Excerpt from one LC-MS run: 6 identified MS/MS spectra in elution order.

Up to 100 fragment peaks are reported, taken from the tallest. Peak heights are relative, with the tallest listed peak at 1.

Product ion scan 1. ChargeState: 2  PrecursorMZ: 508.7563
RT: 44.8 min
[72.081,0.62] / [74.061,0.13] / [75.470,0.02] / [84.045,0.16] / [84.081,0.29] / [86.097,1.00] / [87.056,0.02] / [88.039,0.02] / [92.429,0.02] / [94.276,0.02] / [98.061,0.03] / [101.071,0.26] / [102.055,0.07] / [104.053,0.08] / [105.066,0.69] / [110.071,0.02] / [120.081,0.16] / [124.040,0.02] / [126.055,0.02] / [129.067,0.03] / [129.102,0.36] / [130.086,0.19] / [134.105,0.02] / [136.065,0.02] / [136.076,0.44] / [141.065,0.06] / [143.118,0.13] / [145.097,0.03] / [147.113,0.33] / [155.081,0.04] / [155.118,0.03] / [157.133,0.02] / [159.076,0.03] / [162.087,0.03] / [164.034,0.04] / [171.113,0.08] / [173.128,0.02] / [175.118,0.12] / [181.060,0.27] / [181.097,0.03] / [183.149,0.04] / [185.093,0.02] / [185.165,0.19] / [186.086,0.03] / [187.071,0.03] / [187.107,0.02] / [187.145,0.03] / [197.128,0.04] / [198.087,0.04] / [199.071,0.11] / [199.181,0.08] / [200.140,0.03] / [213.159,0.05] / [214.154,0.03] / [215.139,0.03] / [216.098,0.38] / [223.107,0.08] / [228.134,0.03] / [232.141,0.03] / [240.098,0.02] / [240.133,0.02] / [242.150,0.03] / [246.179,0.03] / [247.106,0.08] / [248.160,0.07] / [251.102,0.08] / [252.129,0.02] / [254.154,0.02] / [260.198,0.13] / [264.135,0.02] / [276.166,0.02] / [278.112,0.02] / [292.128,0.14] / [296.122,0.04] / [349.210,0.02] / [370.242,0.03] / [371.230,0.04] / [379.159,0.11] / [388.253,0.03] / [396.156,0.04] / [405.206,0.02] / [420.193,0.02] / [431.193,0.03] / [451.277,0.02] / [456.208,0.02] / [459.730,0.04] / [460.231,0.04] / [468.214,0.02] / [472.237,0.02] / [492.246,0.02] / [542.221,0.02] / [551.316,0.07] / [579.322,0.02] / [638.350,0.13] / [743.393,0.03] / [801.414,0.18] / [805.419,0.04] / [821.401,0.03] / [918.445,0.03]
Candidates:
#1 SQYSYQLK - 0.99
Modifications: none
Order taken from the database: S1-Q2
Marked peaks: 147.11 is y1+ | 260.20 is y2+ | 388.25 is y3+ | 551.32 is y4+ | 276.17 is y4++ | 638.35 is y5+ | 801.41 is y6+ | 216.10 is b2+ | 379.16 is b3+ | 129.10 is y1-H2O+ | 130.09 is y1-NH3+ | 370.24 is y3-H2O+ | 371.23 is y3-NH3+ | 198.09 is b2-H2O+ | 199.07 is b2-NH3+ | 492.25 is int. SYQL | 542.22 is int. QYSY | 84.05 is imm Q-NH3 | 84.08 is imm K-NH3 | 86.10 is imm L/I | 101.07 is imm Q | 136.08 is imm Y

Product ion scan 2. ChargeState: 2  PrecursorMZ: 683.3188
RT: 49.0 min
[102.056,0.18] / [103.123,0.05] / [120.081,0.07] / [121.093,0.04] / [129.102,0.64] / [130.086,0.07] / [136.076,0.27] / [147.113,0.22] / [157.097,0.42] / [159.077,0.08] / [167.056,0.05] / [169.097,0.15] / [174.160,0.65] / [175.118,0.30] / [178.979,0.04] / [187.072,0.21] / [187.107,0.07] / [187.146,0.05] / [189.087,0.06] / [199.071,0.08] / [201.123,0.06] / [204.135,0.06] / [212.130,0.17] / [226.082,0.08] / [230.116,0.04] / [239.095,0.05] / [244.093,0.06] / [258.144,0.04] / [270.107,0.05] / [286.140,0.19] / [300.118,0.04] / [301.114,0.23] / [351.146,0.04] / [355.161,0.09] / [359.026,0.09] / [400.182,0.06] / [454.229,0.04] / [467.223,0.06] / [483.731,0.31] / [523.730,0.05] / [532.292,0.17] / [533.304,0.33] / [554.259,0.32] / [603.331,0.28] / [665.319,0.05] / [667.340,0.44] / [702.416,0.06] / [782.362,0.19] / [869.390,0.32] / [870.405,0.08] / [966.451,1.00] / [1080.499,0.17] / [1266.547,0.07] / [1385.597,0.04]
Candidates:
#1 VGENPSDISYER - 0.99
Modifications: none
Order taken from the database: Y10-E11
Marked peaks: 175.12 is y1+ | 467.22 is y3+ | 554.26 is y4+ | 667.34 is y5+ | 782.36 is y6+ | 869.39 is y7+ | 966.45 is y8+ | 483.73 is y8++ | 1080.50 is y9+ | 1266.55 is y11+ | 157.10 is b2+ | 286.14 is b3+ | 400.18 is b4+ | 129.10 is a2+ | 258.14 is a3+ | 159.08 is int. GE-CO | 187.07 is int. GE | 201.12 is int. IS | 226.08 is int. EN-H2O | 244.09 is int. EN | 300.12 is int. PSD | 301.11 is int. GEN | 102.06 is imm E | 136.08 is imm Y

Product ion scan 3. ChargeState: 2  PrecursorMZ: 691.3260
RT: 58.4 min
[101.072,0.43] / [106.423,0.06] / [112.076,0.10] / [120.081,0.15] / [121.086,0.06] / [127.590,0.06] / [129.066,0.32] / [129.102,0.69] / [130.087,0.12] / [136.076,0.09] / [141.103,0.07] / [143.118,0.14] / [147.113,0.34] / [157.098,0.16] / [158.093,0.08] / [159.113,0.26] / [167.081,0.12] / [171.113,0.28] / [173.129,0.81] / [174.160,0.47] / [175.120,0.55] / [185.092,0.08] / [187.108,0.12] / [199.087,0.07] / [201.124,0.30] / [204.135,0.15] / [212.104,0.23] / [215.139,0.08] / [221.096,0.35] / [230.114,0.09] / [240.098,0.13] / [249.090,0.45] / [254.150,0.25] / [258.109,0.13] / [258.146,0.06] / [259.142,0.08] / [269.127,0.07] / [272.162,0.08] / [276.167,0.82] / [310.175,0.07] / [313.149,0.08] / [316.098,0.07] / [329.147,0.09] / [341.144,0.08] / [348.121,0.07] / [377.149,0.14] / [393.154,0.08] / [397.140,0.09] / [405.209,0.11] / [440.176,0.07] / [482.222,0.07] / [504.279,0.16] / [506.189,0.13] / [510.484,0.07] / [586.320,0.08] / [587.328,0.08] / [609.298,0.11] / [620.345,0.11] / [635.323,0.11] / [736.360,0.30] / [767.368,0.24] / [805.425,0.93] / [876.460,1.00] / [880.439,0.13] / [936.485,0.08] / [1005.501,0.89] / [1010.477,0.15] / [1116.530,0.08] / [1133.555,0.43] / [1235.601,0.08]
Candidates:
#1 M(+15.99)TQEALGMVETR - 0.99
Modifications: oxidation on M1
Order taken from the database: M1-T2, L6-G7
Marked peaks: 175.12 is y1+ | 276.17 is y2+ | 405.21 is y3+ | 504.28 is y4+ | 635.32 is y5+ | 805.43 is y7+ | 876.46 is y8+ | 1005.50 is y9+ | 1133.56 is y10+ | 249.09 is b2+ | 377.15 is b3+ | 506.19 is b4+ | 158.09 is y1-NH3+ | 259.14 is y2-NH3+ | 1116.53 is y10-NH3+ | 609.30 is y11-NH3++ | 185.09 is b2-CH4SO+ | 313.15 is b3-CH4SO+ | 221.10 is a2+ | 143.12 is int. LG-CO | 171.11 is int. LG | 212.10 is int. TQ-H2O | 230.11 is int. TQ | 240.10 is int. QE-H2O | 258.11 is int. QE | 329.15 is int. QEA | 101.07 is imm Q

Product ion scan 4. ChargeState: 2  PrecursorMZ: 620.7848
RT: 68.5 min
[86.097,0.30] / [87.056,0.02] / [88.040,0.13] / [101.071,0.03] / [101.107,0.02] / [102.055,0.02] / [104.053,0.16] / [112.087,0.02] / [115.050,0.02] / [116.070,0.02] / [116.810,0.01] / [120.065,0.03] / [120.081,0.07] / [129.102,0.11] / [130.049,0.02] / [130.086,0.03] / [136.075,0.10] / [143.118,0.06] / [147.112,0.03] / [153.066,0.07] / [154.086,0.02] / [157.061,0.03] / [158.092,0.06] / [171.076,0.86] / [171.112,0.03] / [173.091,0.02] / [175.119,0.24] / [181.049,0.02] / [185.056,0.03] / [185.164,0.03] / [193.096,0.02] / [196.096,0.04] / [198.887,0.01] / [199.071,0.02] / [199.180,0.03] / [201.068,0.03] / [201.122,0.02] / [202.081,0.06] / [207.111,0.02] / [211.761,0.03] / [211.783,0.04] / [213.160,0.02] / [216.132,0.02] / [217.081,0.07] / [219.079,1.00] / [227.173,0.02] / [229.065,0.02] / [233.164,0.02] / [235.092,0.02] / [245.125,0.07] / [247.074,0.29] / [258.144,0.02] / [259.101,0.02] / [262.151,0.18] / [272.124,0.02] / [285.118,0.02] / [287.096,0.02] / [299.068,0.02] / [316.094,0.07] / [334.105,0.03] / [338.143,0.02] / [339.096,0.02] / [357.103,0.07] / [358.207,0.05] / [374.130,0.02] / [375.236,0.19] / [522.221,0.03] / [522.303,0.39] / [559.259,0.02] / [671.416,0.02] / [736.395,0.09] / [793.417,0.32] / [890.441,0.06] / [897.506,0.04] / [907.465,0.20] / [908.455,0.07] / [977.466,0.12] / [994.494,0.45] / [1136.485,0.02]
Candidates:
#1 DMSNGDVFLSR - 0.99
Modifications: none
Order taken from the database: D1-M2, D6-V7
Marked peaks: 175.12 is y1+ | 262.15 is y2+ | 375.24 is y3+ | 522.30 is y4+ | 736.40 is y6+ | 793.42 is y7+ | 907.47 is y8+ | 994.49 is y9+ | 247.07 is b2+ | 334.11 is b3+ | 158.09 is y1-NH3+ | 245.13 is y2-NH3+ | 358.21 is y3-NH3+ | 890.44 is y8-NH3+ | 977.47 is y9-NH3+ | 229.07 is b2-H2O+ | 316.09 is b3-H2O+ | 88.04 is a1+ | 219.08 is a2+ | 201.12 is int. LS | 202.08 is int. SN | 259.10 is int. SNG | 272.12 is int. GDV | 287.10 is int. NGD | 374.13 is int. SNGD | 86.10 is imm L/I | 87.06 is imm N | 104.05 is imm M | 112.09 is imm R-NH3 | 120.08 is imm F

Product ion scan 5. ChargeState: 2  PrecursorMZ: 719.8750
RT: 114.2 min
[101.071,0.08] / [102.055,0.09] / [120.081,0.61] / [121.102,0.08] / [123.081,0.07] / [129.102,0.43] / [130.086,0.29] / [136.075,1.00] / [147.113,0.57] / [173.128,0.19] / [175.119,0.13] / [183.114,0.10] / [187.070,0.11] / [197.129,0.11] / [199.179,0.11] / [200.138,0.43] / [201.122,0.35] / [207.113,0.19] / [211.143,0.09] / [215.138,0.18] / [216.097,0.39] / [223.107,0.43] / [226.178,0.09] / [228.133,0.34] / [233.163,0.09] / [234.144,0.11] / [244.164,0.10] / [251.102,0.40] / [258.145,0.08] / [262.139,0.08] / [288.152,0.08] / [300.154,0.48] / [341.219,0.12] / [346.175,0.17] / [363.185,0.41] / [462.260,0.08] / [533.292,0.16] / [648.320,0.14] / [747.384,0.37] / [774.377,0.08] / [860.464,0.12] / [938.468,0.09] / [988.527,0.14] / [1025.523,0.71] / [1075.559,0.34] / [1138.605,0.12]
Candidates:
#1 YSLSQIVDAVSEK - 0.99
Modifications: none
Order taken from the database: Y1-S2, S11-E12
Marked peaks: 147.11 is y1+ | 363.19 is y3+ | 462.26 is y4+ | 533.29 is y5+ | 648.32 is y6+ | 747.38 is y7+ | 860.46 is y8+ | 988.53 is y9+ | 1075.56 is y10+ | 251.10 is b2+ | 129.10 is y1-H2O+ | 130.09 is y1-NH3+ | 258.15 is y2-H2O+ | 346.18 is b3-H2O+ | 223.11 is a2+ | 173.13 is int. SL-CO | 183.11 is int. SL-H2O | 187.07 is int. DA | 201.12 is int. SL | 216.10 is int. SQ | 288.15 is int. SLS | 341.22 is int. QIV | 101.07 is imm Q | 102.06 is imm E | 136.08 is imm Y

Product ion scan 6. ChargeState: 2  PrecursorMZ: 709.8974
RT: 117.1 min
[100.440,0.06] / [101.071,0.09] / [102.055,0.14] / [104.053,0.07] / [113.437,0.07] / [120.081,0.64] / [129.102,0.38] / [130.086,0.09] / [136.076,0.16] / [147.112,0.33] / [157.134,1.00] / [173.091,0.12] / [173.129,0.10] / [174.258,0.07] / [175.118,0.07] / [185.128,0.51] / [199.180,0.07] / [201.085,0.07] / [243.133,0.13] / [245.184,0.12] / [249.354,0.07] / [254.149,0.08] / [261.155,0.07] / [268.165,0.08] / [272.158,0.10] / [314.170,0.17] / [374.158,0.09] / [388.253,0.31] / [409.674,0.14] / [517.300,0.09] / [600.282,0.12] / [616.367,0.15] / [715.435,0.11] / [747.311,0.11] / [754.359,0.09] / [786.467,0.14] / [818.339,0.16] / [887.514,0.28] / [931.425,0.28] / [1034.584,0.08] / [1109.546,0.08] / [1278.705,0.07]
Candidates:
#1 AIEAFTAVVEGALK - 0.99
Modifications: none
Order taken from the database: A1-I2, G11-L13
Marked peaks: 147.11 is y1+ | 388.25 is y4+ | 517.30 is y5+ | 616.37 is y6+ | 715.44 is y7+ | 786.47 is y8+ | 887.51 is y9+ | 1034.58 is y10+ | 185.13 is b2+ | 314.17 is b3+ | 129.10 is y1-H2O+ | 130.09 is y1-NH3+ | 157.13 is a2+ | 173.09 is int. TA | 201.09 is int. EA | 243.13 is int. IE | 254.15 is int. TAV-H2O | 272.16 is int. TAV | 102.06 is imm E | 120.08 is imm F

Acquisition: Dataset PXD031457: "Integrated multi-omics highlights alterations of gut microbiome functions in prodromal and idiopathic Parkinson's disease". Multi-omics study (metagenomics, metatranscriptomics, metabolomics and metaproteomics) of fecal microbiomes from people with Parkinson's disease, people with idiopathic REM sleep behaviour disorder (a prodrome of Parkinson's disease) and healthy controls. These runs are label-free metaproteomics of stool samples, aimed at functional differences of the gut microbiome between the groups. Digestion of the proteins employed trypsin. Note that the instrument was Q Exactive HF.